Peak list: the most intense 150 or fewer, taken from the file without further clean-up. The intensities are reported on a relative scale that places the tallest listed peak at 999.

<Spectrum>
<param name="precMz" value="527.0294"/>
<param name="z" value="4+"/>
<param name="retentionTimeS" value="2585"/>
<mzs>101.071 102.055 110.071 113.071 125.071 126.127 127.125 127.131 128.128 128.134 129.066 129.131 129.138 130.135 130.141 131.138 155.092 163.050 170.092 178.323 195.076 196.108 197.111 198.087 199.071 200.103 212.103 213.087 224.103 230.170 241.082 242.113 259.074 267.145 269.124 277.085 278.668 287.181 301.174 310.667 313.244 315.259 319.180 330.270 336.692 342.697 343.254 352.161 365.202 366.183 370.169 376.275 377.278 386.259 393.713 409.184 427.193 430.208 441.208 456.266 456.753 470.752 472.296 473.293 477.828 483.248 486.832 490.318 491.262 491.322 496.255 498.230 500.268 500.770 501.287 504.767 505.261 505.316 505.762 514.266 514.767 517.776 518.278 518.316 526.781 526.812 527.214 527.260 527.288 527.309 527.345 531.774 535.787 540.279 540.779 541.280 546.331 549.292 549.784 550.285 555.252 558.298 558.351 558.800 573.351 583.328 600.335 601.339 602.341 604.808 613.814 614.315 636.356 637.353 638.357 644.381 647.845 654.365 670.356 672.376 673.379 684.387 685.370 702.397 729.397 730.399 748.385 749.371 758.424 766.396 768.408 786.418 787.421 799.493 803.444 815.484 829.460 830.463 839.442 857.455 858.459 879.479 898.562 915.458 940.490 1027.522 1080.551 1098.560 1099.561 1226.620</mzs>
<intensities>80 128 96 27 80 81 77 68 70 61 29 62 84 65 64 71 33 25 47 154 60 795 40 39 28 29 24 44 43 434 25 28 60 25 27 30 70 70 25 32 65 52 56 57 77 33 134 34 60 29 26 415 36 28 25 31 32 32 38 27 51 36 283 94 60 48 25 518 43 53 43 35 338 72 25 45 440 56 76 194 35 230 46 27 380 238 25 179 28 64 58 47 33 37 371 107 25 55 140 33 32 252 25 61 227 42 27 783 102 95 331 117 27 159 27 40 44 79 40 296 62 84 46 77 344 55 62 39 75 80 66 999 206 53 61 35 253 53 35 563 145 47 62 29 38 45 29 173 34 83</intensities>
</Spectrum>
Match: [+229.1629]-LEEAGGAT[-18.0106]SAQIEM[+15.9949]NK[+229.1629]
Confidence in the match: low
Not ruled out: [+229.1629]-LEEAGGATS[-18.0106]AQIEM[+15.9949]NK[+229.1629] [very low]
Precursor neutral mass: 2104.088 Da
Explained peaks (best match):
mz,ion
101.071,Imm-Q
102.055,Imm-E
126.127,reporter
127.125,reporter
127.131,reporter
128.128,reporter
128.134,reporter
129.066,internal AG
129.131,reporter
129.138,reporter
130.135,reporter
130.141,reporter
131.138,reporter
200.103,internal AQ
212.103,internal GAT[-18.0106]
224.103,internal AT[-18.0106]S-H2O
230.170,cleaved tag
242.113,internal AT[-18.0106]S
259.074,internal EM[+15.9949]-H2O
269.124,internal GGAT[-18.0106]
277.085,internal EM[+15.9949]
287.181,y(3)-CH4SO++
310.667,y(3)-NH3++
315.259,a(1)+
319.180,y(3)++
343.254,b(1)+
370.169,internal T[-18.0106]SAQ
376.275,y(1)+
377.278,y(1)+ isotope
472.296,b(2)+
473.293,y(2)-NH3+
490.318,y(2)+
491.322,y(2)+ isotope
573.351,y(3)-CH4SO+
583.328,b(3)-H2O+
601.339,b(3)+
602.341,b(3)+ isotope
637.353,y(3)+
638.357,y(3)+ isotope
644.381,a(4)+
654.365,b(4)-H2O+
672.376,b(4)+
673.379,b(4)+ isotope
702.397,y(4)-CH4SO+
729.397,b(5)+
730.399,b(5)+ isotope
748.385,y(4)-H2O+
749.371,y(4)-NH3+
758.424,a(6)+
766.396,y(4)+
768.408,b(6)-H2O+
786.418,b(6)+
787.421,b(6)+ isotope
815.484,y(5)-CH4SO+
829.460,a(7)+
830.463,a(7)+ isotope
839.442,b(7)-H2O+
857.455,b(7)+
858.459,b(7)+ isotope
879.479,y(5)+
940.490,b(8)+
1027.522,b(9)+
1080.551,b(10)-H2O+
1098.560,b(10)+
1099.561,b(10)+ isotope
1226.620,b(11)+

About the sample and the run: Sample organism: Mus musculus. The sample: strain: C57BL/6J; material: quadriceps muscle; extract: TiO2 phosphopeptide enrichment (acetyl-lysine flow-through); sex: female; mixed groups: young, aged, aged + Corylin, pooled reference. The protein sample was treated with trypsin for digestion. The data come from Orbitrap Fusion Lumos.